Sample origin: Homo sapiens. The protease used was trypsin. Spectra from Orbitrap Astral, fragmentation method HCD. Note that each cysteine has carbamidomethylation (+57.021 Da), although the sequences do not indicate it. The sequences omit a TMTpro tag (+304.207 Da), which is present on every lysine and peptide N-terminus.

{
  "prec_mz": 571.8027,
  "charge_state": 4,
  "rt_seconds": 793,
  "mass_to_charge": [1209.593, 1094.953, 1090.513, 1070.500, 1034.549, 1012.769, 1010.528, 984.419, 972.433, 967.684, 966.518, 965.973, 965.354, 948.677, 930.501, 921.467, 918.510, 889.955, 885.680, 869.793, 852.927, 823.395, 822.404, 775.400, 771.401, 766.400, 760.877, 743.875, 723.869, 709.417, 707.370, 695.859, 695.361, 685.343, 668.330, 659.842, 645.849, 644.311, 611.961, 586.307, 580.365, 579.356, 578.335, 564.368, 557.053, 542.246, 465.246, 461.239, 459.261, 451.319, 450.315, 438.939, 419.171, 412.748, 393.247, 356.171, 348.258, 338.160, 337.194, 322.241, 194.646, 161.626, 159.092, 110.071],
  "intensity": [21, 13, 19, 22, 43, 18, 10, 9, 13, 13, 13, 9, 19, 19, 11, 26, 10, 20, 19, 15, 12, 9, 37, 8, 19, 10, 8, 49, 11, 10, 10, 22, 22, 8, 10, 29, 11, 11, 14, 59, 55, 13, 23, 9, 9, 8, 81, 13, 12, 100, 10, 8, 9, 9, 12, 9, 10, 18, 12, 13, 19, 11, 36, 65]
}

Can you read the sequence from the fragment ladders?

The precursor has m/z 571.8027 and charge 4+, which gives a neutral mass of 2283.182 Da.

From the C-terminus, the y series, with water plus one proton (19.018) as its origin:
y1 451.319: +432.301 = K(+304.21)
y2 580.365: +129.046 = E
y3 709.417: +129.052 = E
y5 966.518: +257.101 = maybe A + W, or C(+57.02) + P, or E + Q; order not shown
Interval from the last y ion to the full peptide (MH+): 1317.67 = a stretch of undetermined residues

The b series goes from the N-terminus, and its starting value is a proton (1.007):
b1 465.246: +464.239 = C(+57.02) with the terminal +304.21
b2 578.335: +113.089 = L/I
b3 707.370: +129.035 = E
b4 822.404: +115.034 = D
b5 921.467: +99.063 = V
b6 1034.549: +113.082 = L/I

Across the two ladders, b 1034.549 to the complement of y 966.518: 284.13 = maybe F + H; order not shown

So far the sequence reads CLEDVL<284.13><257.101>EEK, with masses in place of the unread parts. Read L as L or I.

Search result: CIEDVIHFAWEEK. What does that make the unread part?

284.13 Da is HF, whose residues add up to 284.127.
257.101 Da is AW, whose residues add up to 257.116.
Total: 2283.185 Da calculated, 2283.182 Da from the precursor.

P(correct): 99%
What each peak is: 110.071 imm(H) | 159.092 imm(W) | 356.171 internal HFA | 451.319 y1 | 465.246 b1 | 578.335 b2 | 580.365 y2 | 586.307 b7^2 | 659.842 b8^2 | 695.361 b9^2 | 695.859 b9^2+i | 707.370 b3 | 709.417 y3 | 822.404 b4 | 852.927 b11^2 | 921.467 b5 | 966.518 y5 | 1034.549 b6